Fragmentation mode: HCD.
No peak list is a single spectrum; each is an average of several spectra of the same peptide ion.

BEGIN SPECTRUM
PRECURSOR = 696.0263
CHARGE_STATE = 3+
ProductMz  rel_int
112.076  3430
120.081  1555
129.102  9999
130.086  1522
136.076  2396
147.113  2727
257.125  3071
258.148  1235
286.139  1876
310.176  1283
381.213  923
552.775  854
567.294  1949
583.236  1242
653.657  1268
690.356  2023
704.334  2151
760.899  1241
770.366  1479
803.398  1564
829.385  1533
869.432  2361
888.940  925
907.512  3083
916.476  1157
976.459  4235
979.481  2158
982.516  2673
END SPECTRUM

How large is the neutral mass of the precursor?
2085.057 Da, calculated as (m/z − 1.00728) × 3.

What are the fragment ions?
  129.102 y1-H2O
  976.459 y7
  147.113 y1
  982.516 b9
  136.076 Y immonium
  869.432 b8
  979.481 y16++
  690.356 precursor-NH3+++
  567.294 y4
  120.081 F immonium
  829.385 y6
  130.086 y1-NH3
  770.366 b7
  310.176 y2
  888.940 b15++
  381.213 y3
  552.775 y8++

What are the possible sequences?
KPEQGTEVLKFFDWAYK, confident, 99%

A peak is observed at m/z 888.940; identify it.
It is b15++ at m/z 888.940: the first 15 residues (KPEQGTEVLKFFDWA), charge 2+.

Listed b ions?
b7, b8, b9 and b15.

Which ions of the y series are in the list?
y1, y2, y3, y4, y6, y7, y8 and y16.